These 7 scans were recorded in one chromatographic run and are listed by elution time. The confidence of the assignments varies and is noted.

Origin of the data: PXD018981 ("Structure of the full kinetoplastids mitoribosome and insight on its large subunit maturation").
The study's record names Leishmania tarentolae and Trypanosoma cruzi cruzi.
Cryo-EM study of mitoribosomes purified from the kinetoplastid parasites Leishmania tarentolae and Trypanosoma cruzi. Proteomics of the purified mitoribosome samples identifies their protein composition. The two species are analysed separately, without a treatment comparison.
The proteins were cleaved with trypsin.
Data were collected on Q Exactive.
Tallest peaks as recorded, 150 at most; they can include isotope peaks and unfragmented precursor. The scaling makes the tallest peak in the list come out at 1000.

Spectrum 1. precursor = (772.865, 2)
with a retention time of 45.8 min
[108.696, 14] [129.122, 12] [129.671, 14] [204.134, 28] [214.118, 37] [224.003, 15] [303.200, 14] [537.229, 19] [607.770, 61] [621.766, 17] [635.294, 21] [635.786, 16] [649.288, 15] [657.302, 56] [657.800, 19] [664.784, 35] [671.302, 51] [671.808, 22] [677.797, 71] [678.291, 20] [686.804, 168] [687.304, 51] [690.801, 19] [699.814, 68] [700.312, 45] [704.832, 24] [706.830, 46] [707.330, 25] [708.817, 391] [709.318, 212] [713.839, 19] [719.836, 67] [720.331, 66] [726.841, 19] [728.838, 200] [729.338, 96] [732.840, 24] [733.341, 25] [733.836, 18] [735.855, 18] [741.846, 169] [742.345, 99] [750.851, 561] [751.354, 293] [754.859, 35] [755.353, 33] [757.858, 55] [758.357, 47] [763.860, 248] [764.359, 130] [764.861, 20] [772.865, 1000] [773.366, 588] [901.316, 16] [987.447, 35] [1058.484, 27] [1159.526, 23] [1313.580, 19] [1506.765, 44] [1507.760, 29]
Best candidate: not identified

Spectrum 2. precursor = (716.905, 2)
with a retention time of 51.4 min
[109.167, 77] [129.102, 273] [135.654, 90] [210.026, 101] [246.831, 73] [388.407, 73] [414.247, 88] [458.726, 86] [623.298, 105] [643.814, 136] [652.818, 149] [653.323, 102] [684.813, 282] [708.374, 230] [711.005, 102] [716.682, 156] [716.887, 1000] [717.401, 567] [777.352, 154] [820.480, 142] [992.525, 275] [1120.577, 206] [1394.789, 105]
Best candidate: KAIQGDGAVARPHL
Match confidence: 60%
Other candidates: none of these (40%)
Labelled peaks:
992.525	y10
1120.577	y11
820.480	y8

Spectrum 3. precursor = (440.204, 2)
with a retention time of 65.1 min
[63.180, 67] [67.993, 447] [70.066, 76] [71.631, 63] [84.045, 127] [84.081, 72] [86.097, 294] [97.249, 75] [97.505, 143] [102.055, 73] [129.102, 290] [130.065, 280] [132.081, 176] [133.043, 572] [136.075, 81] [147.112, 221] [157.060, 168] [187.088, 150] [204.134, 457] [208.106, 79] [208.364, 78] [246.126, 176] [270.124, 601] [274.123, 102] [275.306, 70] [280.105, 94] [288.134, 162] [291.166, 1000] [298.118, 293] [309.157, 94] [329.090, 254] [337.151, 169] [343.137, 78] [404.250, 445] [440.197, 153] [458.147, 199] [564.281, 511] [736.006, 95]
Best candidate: EWC[+57.0215]LSGK
Match confidence: 95%
PTMs: carbamidomethylation on C3; Calculated mass: 878.3956 Da; Matched intensity: 59%; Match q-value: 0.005
Labelled peaks:
291.166	y3
133.043	immonium C(cam)
564.281	y5
204.134	y2
404.250	y4
86.097	immonium L/I
298.118	b2-18
129.102	y1-18
147.112	y1
458.147	b3-18
246.126	int C[+57.0215]L-28
288.134	a2
84.045	immonium E-18
274.123	int C[+57.0215]L
102.055	a1
84.081	immonium K-17

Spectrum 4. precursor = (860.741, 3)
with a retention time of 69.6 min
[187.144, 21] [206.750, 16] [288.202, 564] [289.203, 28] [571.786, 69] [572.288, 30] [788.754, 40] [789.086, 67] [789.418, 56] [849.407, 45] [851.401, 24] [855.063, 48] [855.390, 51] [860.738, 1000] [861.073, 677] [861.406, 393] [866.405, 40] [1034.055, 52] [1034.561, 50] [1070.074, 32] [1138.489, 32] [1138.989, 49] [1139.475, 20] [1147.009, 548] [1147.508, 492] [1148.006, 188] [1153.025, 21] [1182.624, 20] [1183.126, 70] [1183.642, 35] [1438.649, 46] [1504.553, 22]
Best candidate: MKENATRYPMSEHRPGEYDIR
Match confidence: 60%
Other candidates: none of these (40%)
Labelled peaks:
860.738	precursor(3+)
861.073	precursor(3+) isotope
288.202	y2
1147.009	b19(2+)
1147.508	b19(2+) isotope
861.406	precursor(3+) 2nd isotope
1148.006	b19(2+) 2nd isotope
571.786	y9(2+)
1138.989	b19-17(2+) isotope
855.063	precursor-17(3+)
1438.649	b12
849.407	y7
866.405	b14(2+)
1138.489	b19-17(2+)
572.288	y9(2+) isotope
289.203	y2 isotope

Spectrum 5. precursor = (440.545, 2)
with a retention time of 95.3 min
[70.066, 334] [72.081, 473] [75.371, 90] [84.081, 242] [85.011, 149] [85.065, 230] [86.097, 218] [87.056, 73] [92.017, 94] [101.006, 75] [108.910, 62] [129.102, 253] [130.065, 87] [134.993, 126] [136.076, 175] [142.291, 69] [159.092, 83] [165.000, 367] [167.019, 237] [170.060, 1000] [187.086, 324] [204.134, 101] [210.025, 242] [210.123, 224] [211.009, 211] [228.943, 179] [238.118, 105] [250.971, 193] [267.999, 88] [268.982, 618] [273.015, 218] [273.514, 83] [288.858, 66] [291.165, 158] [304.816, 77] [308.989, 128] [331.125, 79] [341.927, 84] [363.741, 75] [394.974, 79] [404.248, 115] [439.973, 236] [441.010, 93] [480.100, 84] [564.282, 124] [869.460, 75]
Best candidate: unassigned

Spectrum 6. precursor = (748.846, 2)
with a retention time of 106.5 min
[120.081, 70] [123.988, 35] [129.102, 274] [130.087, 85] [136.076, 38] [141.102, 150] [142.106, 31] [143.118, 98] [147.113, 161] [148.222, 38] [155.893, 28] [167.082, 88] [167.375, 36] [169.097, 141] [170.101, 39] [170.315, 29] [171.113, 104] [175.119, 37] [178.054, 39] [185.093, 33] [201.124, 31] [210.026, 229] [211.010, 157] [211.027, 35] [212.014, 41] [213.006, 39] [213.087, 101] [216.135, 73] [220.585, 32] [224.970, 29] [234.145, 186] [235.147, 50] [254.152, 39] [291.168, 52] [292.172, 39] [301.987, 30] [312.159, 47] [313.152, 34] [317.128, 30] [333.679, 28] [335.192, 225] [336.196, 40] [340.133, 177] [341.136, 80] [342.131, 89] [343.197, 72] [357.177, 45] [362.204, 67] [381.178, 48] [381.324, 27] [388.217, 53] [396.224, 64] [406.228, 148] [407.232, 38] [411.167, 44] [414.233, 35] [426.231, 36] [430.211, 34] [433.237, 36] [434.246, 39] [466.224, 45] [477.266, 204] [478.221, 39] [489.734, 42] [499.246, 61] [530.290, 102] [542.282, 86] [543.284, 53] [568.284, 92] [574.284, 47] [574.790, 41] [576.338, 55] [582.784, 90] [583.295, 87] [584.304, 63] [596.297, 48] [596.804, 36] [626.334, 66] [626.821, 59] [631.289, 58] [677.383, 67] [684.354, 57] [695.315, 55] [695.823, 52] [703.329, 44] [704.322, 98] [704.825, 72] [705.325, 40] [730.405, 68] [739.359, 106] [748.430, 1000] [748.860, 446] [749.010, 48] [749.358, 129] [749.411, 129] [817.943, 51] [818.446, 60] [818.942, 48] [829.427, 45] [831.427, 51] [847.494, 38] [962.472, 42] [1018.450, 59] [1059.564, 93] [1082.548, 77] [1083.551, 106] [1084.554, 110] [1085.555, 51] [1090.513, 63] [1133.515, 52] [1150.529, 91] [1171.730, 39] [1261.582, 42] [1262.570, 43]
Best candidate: unidentified

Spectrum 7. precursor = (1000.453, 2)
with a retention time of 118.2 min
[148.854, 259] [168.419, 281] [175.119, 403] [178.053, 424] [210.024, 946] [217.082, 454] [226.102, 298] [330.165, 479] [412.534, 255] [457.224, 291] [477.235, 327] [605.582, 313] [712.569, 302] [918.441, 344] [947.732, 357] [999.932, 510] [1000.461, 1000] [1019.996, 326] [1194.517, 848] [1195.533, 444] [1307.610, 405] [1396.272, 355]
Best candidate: unidentified